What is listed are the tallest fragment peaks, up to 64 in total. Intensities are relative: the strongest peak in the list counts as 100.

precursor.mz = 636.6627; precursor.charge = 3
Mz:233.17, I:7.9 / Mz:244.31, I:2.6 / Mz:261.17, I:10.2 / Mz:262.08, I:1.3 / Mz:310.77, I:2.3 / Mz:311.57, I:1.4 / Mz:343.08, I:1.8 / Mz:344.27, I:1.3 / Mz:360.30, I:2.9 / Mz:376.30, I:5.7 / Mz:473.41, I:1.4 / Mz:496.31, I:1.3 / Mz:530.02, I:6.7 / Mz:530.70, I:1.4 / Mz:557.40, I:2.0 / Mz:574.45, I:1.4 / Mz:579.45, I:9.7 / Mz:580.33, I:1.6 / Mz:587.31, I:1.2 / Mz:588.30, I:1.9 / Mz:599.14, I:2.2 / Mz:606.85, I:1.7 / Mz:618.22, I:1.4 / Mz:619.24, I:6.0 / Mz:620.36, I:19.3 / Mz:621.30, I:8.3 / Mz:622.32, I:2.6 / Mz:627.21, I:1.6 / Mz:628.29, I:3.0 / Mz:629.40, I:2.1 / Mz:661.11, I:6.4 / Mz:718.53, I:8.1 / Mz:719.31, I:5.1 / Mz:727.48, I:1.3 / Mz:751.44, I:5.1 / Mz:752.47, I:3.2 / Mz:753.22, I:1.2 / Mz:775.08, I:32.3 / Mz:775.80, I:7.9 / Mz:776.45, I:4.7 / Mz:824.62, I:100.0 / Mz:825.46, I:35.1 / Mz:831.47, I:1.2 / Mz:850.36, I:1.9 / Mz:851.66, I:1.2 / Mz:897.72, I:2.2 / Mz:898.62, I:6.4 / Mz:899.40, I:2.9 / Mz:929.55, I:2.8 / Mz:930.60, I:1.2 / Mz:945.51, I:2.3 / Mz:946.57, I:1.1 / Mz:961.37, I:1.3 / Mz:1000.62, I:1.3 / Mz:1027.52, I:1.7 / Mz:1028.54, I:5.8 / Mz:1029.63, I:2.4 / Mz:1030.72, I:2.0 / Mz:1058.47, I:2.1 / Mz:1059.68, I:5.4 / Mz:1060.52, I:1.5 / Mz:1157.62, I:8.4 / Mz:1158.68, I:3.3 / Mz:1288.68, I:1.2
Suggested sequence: LFVLDFHDAVMPYVNK (near certain)
Elemental formula: C91H134N20O23S
Monoisotopic mass: 1906.9651 Da
Precursor mass error: +0.6 ppm
Cleavages seen: 5 of 15
Protein match: Lipoxygenase (KP509_38G012900, A0A8T2Q1X5)
Precursor neutral mass: 1906.966 Da
Order not shown by the fragments: L1-L4, F6-A9, P12-K16
Explained peaks: 824.62 = y14^2 or b14^2; 775.08 = y13^2 or b13^2; 620.36 = y5; 261.17 = y2 or b2; 579.45 = b10^2; 1157.62 = b10; 621.30 = y5+i; 718.53 = y12^2; 233.17 = a2; 530.02 = b9^2; 661.11 = y11^2; 376.30 = y6^2; 751.44 = y6; 1158.68 = b10+i; 752.47 = y6+i; 310.77 = y5^2; 1058.47 = b9; 1288.68 = b11

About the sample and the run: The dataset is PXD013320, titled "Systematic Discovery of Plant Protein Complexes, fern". Sample source (organism): Ceratopteris richardii. The sample: run type: fraction series; material: frond extract; extract: native extract, size exclusion chromatography. Proteolysis: trypsin. Mass spectrometer used: Orbitrap Fusion. Fragment masses are of low resolution, good to about 0.5 m/z.